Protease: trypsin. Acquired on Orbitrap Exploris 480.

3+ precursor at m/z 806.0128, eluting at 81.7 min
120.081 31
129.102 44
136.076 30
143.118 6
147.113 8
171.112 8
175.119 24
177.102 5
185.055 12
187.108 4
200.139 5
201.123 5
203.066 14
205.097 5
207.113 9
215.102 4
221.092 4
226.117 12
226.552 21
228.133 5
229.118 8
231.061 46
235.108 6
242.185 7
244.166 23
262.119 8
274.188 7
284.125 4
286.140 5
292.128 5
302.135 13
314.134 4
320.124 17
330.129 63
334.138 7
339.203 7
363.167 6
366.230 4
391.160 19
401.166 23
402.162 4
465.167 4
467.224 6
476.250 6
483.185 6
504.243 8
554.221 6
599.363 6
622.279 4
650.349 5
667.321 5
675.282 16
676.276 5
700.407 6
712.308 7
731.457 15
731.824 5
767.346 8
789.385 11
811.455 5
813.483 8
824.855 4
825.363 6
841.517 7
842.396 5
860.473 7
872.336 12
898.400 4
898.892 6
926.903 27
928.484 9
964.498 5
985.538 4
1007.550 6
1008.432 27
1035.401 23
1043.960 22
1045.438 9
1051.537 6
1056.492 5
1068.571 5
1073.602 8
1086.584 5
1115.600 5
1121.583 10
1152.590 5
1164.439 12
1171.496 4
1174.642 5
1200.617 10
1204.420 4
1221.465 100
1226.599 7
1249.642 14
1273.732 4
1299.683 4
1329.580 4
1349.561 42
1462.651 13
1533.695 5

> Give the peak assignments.
immonium F	120.081
immonium Y	136.076
internal-VA-CO	143.118
internal-VA	171.112
y1+	175.119
internal-GF-CO	177.102
internal-DV-CO	187.108
a2+	203.066
internal-GF	205.097
internal-AY-CO	207.113
internal-DV	215.102
internal-YG	221.092
b2+	231.061
internal-AY	235.108
internal-LK	242.185
internal-DVA	286.140
internal-AYG	292.128
a3+	302.135
internal-GFD	320.124
b3+	330.129
internal-FDA	334.138
internal-GFDA	391.160
b4+	401.166
y3+	467.224
internal-YGFD	483.185
y10++	675.282
y5+	712.308
y11++	731.824
y12++	767.346
y13++	824.855
y13++ isotope	825.363
y6+	872.336
y14++	898.400
y15++	926.903
y16++	1008.432
y7+	1035.401
y17++	1043.960
y8+	1164.439
y9+	1221.465
y10+	1349.561
y11+	1462.651
y12+	1533.695

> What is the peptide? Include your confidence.
DDVAYGFDALKGEYC[+57.0215]NMYER
Posterior probability: 99%

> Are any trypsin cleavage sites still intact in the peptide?
missed=1; after K11.

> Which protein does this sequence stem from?
Chaperonin GroEL (groEL, H9U9J6), residues 472 to 491.

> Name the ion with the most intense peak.
m/z 1221.465 = y9+; the last 9 residues (GEYCNMYER), charge 1+.

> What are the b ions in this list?
b2, b3 and b4.